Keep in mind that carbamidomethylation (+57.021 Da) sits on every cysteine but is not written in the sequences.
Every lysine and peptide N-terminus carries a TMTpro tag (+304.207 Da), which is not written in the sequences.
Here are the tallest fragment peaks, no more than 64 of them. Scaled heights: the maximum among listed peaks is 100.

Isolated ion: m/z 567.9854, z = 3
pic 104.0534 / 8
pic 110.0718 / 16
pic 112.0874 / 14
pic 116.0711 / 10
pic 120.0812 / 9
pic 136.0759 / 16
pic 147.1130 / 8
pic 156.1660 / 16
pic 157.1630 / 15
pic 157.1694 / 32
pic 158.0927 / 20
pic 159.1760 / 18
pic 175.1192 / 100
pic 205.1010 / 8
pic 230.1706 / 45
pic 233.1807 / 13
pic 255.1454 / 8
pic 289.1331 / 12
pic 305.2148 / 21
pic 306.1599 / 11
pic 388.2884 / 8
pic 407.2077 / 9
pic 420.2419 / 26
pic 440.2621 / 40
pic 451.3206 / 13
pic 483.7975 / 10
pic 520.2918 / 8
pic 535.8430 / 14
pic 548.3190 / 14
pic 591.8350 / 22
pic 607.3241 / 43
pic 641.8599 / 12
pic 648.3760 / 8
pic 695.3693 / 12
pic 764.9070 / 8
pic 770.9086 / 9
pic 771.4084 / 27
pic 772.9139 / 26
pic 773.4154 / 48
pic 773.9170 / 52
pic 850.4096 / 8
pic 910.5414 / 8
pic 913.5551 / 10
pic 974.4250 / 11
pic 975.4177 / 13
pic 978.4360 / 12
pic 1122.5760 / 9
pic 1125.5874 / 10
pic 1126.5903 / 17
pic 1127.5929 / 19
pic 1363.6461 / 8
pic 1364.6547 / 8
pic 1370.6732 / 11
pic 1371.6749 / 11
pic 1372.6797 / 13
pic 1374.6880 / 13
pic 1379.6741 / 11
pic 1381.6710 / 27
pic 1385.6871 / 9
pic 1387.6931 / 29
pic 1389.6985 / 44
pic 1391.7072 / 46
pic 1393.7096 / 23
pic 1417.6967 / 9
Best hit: DKNESLTMR
Confidence: 0.99
Modified residues: only the fixed ones
Elemental formula: C59[13C]14H126N16[15N]4O23S
Bond coverage: 8 of 8
Protein match: Nuclear mitotic apparatus protein 1 (NUMA1, Q14980)
Organism: Homo sapiens
Neutral mass: 1700.934 Da
Peaks accounted for:
pic 104.0534 / 8 = imm. M
pic 110.0718 / 16 = ?
pic 112.0874 / 14 = imm. R-NH3
pic 116.0711 / 10 = ?
pic 120.0812 / 9 = ?
pic 136.0759 / 16 = ?
pic 147.1130 / 8 = ?
pic 156.1660 / 16 = ?
pic 157.1630 / 15 = ?
pic 157.1694 / 32 = ?
pic 158.0927 / 20 = y(1)-NH3+
pic 159.1760 / 18 = ?
pic 175.1192 / 100 = y(1)+
pic 205.1010 / 8 = ?
pic 230.1706 / 45 = ?
pic 233.1807 / 13 = ?
pic 255.1454 / 8 = ?
pic 289.1331 / 12 = y(2)-NH3+
pic 305.2148 / 21 = cleaved tag
pic 306.1599 / 11 = y(2)+
pic 388.2884 / 8 = ?
pic 407.2077 / 9 = y(3)+
pic 420.2419 / 26 = b(1)+
pic 440.2621 / 40 = ?
pic 451.3206 / 13 = ?
pic 483.7975 / 10 = b(3)++
pic 520.2918 / 8 = y(4)+
pic 535.8430 / 14 = ?
pic 548.3190 / 14 = b(4)++
pic 591.8350 / 22 = b(5)++
pic 607.3241 / 43 = y(5)+
pic 641.8599 / 12 = y(8)++
pic 648.3760 / 8 = b(6)++
pic 695.3693 / 12 = ?
pic 764.9070 / 8 = ?
pic 770.9086 / 9 = ?
pic 771.4084 / 27 = ?
pic 772.9139 / 26 = ?
pic 773.4154 / 48 = ?
pic 773.9170 / 52 = ?
pic 850.4096 / 8 = y(7)+
pic 910.5414 / 8 = ?
pic 913.5551 / 10 = ?
pic 974.4250 / 11 = ?
pic 975.4177 / 13 = ?
pic 978.4360 / 12 = ?
pic 1122.5760 / 9 = ?
pic 1125.5874 / 10 = ?
pic 1126.5903 / 17 = ?
pic 1127.5929 / 19 = ?
pic 1363.6461 / 8 = ?
pic 1364.6547 / 8 = ?
pic 1370.6732 / 11 = ?
pic 1371.6749 / 11 = ?
pic 1372.6797 / 13 = ?
pic 1374.6880 / 13 = ?
pic 1379.6741 / 11 = ?
pic 1381.6710 / 27 = ?
pic 1385.6871 / 9 = ?
pic 1387.6931 / 29 = ?
pic 1389.6985 / 44 = ?
pic 1391.7072 / 46 = ?
pic 1393.7096 / 23 = ?
pic 1417.6967 / 9 = ?

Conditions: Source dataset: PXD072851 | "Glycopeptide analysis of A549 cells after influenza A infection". Conditions of this sample: organism: Homo sapiens; influenza A virus; strain: A549; material: cells; fraction: F13. The digest was prepared with trypsin. Fragmentation method: HCD.